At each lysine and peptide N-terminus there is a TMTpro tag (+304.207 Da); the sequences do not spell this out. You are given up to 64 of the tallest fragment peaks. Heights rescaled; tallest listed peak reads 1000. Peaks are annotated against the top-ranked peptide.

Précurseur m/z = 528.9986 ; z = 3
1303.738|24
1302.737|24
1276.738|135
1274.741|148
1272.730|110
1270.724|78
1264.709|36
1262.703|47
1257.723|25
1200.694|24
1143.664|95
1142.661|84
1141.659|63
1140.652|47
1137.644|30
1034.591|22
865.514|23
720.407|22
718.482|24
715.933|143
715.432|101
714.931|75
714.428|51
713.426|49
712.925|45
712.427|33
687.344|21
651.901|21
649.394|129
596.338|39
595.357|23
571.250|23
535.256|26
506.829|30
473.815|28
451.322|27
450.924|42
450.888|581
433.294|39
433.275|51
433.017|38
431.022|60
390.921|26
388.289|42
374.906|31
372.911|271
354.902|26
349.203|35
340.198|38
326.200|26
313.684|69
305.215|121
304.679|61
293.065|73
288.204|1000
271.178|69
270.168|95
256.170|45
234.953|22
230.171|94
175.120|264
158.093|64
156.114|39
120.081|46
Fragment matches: 175.120: y1 +R, 288.204: y2 +L, 720.407: y6, 433.275: b1 +Q, 433.294: b2^2 +K, 506.829: b3^2 +F, 649.394: b6^2 +VAD, 158.093: y1-17, 271.178: y2-17, 120.081: immonium F, 305.215: tag ion
ID: QKFVADLR
ID confidence: 99%
PTMs: only the fixed ones
Molecular formula: C60[13C]14H123N15[15N]4O18
Calculated monoisotopic mass: 1583.9645 Da
Backbone bonds with an ion: 5 of 7
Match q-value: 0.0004
Protein match: Phosphomannomutase 2 (Pmm2, Q9Z2M7)
Measured neutral mass: 1583.974 Da
Residues the ladder does not order: V4-D6

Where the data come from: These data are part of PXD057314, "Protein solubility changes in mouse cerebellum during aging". Taxonomy: Mus musculus. Sample conditions: run type: fraction series; material: cerebellum; fraction: 20. Peptides were generated by digestion with trypsin. The instrument in this experiment was Orbitrap Exploris 480; ions were fragmented by HCD.